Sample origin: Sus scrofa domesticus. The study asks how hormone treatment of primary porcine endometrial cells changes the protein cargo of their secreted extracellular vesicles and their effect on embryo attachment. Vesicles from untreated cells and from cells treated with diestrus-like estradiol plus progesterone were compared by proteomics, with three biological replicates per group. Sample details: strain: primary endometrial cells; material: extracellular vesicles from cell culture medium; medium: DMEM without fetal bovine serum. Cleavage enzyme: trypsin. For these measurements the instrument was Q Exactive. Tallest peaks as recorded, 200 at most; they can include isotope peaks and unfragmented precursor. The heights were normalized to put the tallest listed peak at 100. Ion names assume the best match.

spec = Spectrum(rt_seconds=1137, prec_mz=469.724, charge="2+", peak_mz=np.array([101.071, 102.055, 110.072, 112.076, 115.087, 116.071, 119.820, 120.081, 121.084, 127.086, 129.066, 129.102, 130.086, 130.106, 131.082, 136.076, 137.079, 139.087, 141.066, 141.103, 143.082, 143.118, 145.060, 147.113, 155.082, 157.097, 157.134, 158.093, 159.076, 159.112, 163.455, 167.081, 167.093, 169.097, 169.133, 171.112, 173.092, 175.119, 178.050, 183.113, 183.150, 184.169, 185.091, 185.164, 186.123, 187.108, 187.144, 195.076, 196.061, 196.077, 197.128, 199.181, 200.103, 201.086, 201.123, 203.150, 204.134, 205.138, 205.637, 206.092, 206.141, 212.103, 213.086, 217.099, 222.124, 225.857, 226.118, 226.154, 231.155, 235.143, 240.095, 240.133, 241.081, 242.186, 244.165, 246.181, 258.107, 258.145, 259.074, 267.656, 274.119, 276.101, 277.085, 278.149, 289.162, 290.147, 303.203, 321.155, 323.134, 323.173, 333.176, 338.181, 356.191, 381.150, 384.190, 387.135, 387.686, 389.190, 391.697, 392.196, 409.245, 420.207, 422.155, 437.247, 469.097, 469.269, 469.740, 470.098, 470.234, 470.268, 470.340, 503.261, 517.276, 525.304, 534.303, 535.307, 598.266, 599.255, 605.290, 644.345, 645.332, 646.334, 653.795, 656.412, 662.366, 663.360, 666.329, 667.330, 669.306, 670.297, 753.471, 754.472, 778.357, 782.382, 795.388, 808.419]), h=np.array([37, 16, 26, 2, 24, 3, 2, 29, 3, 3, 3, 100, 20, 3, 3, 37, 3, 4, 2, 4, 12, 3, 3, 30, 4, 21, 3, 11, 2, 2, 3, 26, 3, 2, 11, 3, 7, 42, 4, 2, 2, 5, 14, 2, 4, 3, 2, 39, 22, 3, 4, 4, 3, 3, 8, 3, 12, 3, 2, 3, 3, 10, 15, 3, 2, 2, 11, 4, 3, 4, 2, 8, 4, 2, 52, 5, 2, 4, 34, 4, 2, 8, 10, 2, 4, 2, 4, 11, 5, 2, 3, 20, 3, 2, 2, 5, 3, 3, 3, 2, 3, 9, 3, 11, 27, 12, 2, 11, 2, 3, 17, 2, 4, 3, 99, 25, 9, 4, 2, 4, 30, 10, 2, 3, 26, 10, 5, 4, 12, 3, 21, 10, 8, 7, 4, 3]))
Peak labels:
101.071 imm. Q
102.055 a1
136.076 imm. Y
137.079 imm. Y iso1
158.093 y1-NH3
175.119 y1
213.086 b2-CH4SO
259.074 b2-H2O
267.656 y4^2
277.085 b2
321.155 y2-NH3
323.173 y5-NH3^2
338.181 y2
387.135 b3-H2O
437.247 y3
517.276 y4-NH3
534.303 y4
535.307 y4 iso1
645.332 y5-NH3
646.334 y5-NH3 iso1
662.366 y5
Top candidate: EM[Oxidation]QPVYR - 0.98
Chemical formula: C40H63N11O13S; Theoretical neutral mass: 937.4328 Da; Cleavages seen: 5 of 6; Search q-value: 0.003; Measured neutral mass: 937.433 Da